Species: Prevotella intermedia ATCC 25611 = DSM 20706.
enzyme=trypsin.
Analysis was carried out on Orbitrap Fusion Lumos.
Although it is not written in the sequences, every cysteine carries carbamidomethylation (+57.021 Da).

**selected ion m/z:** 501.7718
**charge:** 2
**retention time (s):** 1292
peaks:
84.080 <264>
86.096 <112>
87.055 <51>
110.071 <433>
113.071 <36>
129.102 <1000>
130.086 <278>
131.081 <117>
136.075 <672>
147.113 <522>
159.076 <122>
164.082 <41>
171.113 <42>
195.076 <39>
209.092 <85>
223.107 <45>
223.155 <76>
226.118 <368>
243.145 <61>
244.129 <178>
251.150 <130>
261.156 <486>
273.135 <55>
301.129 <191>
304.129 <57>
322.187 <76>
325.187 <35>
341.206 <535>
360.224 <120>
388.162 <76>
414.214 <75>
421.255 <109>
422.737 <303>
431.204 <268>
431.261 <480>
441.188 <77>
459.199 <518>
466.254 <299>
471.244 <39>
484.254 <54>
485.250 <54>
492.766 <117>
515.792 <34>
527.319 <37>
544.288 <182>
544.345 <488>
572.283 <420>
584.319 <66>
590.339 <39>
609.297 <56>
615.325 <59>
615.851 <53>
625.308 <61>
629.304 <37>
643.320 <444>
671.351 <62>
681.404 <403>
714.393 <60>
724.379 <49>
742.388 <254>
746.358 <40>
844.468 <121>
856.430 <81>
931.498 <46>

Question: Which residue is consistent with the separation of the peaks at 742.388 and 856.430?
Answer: Peak-to-peak difference 114.042; matches asparagine (N), residue mass 114.043.

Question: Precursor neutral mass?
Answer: Mass (neutral) 1001.529 Da, computed as (m/z − 1.00728) × 2.

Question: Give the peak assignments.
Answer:
| m/z | ion |
|---|---|
| 147.113 | y(1) |
| 261.156 | y(2) |
| 360.224 | y(3) |
| 431.261 | y(4) |
| 544.345 | y(5) |
| 681.404 | y(6) |
| 341.206 | y(6)^2 |
| 844.468 | y(7) |
| 422.737 | y(7)^2 |
| 931.498 | y(8) |
| 466.254 | y(8)^2 |
| 159.076 | b(2) |
| 459.199 | b(4) |
| 572.283 | b(5) |
| 643.320 | b(6) |
| 742.388 | b(7) |
| 856.430 | b(8) |
| 129.102 | y(1)-18 |
| 130.086 | y(1)-17 |
| 243.145 | y(2)-18 |
| 244.129 | y(2)-17 |
| 527.319 | y(5)-17 |
| 304.129 | b(3)-18 |
| 441.188 | b(4)-18 |
| 625.308 | b(6)-18 |
| 724.379 | b(7)-18 |
| 131.081 | a(2) |
| 431.204 | a(4) |
| 544.288 | a(5) |
| 615.325 | a(6) |
| 714.393 | a(7) |
| 492.766 | prec-18^2 |
| 171.113 | internal-AV |
| 223.155 | internal-HI-28 |
| 251.150 | internal-HI |
| 273.135 | internal-YH-28 |
| 301.129 | internal-YH |
| 322.187 | internal-HIA |
| 388.162 | internal-SYH |
| 414.214 | internal-YHI |
| 421.255 | internal-HIAV |
| 485.250 | internal-YHIA |
| 84.080 | immonium K-17 |
| 86.096 | immonium L/I |
| 87.055 | immonium N |
| 110.071 | immonium H |
| 136.075 | immonium Y |

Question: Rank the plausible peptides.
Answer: ASYHIAVNK 99%

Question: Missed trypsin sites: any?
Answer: No, none.

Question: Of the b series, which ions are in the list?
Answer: b2, b4, b5, b6, b7 and b8.